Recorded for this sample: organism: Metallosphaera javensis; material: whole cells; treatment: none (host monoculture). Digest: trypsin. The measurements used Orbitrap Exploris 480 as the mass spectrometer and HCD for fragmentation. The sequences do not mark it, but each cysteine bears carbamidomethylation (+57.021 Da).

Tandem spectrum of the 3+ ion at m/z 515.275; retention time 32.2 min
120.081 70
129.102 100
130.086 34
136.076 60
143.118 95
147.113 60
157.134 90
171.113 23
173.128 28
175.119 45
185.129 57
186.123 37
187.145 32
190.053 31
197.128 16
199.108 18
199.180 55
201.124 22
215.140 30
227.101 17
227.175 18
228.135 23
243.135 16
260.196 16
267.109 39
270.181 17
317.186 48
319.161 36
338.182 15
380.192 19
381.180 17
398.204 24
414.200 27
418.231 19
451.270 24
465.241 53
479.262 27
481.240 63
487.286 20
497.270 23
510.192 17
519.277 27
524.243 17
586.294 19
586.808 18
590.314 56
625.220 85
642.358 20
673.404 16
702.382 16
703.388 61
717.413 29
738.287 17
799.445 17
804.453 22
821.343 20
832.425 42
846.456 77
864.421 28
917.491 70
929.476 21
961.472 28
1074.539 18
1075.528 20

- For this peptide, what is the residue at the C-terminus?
  R, that is, arginine.

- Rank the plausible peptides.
  LLIENPPKDGEYR, 0.99

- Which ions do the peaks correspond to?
  immonium Y 136.076 | y1 175.119 | a2 199.180 | b2 227.175 | y2 338.182 | y8^2 481.240 | y4 524.243 | y7 864.421 | y8 961.472

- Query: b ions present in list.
  b2.

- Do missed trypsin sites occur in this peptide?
  Yes: after K8 (1 in all).